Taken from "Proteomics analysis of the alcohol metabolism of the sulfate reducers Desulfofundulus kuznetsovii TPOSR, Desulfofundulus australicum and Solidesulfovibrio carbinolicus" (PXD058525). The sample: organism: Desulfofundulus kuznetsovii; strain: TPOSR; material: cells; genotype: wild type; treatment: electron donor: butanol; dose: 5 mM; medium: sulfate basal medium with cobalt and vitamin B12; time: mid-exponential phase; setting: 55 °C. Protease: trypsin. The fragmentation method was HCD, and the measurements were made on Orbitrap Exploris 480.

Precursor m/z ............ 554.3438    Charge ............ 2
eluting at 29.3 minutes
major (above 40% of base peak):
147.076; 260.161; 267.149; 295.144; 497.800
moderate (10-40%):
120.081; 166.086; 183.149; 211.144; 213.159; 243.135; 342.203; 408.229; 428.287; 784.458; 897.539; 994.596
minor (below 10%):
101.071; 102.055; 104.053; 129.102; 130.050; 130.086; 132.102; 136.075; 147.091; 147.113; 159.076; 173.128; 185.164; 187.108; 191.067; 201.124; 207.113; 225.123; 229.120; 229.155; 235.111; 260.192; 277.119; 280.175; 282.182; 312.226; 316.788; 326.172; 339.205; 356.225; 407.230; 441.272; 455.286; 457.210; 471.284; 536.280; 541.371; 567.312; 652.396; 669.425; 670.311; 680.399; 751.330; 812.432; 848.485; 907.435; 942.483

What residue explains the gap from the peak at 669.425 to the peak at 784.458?
The gap amounts to 115.033; the matching residue is aspartate (D) at residue mass 115.027.

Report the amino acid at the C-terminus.
Lysine [K].

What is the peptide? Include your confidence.
LPLDQLPALK
Certainty: high

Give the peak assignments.
- Imm-Q, 101.071
- y1-H2O, 129.102
- y1-NH3, 130.086
- y1, 147.113
- a2, 183.149
- b2, 211.144
- y2, 260.192
- internal LPA, 282.182
- internal PLD, 326.172
- internal QLP, 339.205
- y4, 428.287
- y9++, 497.800
- y5, 541.371
- b5, 567.312
- y6-NH3, 652.396
- y6, 669.425
- b6, 680.399
- y7, 784.458
- b8, 848.485
- y8, 897.539
- y9, 994.596

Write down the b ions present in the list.
b2, b5, b6 and b8.

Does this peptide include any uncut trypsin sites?
None present.

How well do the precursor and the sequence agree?
Against the calculated m/z of 554.3422, the error is +2.8 ppm.

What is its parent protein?
acetate--CoA ligase (acsA, A0A6N7IRQ5, Desulfofundulus thermobenzoicus), residues 158 to 167.